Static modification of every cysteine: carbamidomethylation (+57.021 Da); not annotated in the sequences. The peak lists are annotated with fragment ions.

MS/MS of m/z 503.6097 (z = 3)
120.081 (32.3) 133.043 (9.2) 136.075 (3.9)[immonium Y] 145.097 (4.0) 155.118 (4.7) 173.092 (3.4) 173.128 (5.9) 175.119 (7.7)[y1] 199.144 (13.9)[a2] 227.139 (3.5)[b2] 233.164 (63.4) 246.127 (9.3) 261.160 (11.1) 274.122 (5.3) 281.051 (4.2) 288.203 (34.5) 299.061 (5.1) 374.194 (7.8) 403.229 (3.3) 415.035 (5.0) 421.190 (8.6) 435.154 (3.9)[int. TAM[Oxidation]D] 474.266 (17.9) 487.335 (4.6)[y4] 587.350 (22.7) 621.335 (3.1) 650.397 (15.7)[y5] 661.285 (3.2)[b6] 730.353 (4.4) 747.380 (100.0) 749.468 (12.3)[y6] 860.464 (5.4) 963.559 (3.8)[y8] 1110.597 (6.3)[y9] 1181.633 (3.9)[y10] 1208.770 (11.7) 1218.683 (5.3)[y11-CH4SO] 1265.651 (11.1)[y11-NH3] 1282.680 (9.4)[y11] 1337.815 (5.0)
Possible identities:
#1 [Delta:H(2)C(2)]-TVTAM[Oxidation]DVVYALKR (more likely than not, 80%)
Precursor neutral mass: 1507.807 Da

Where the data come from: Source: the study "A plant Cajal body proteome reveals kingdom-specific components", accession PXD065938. The sample originates from Nicotiana benthamiana. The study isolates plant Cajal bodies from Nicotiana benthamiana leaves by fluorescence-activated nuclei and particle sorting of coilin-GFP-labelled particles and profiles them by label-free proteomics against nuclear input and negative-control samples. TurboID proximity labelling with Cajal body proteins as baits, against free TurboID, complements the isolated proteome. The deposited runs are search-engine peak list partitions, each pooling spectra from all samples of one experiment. Conditions of this sample: material: leaf nuclear fractions and isolated Cajal bodies; extract: fluorescence-activated sorted nuclei and particles, crosslink reversed; method: label-free, Orbitrap Exploris 480, top20 HCD; pooled peak list. The protease used was trypsin. Fragment m/z values are singly charged equivalents where a charge could be assigned, and as recorded otherwise.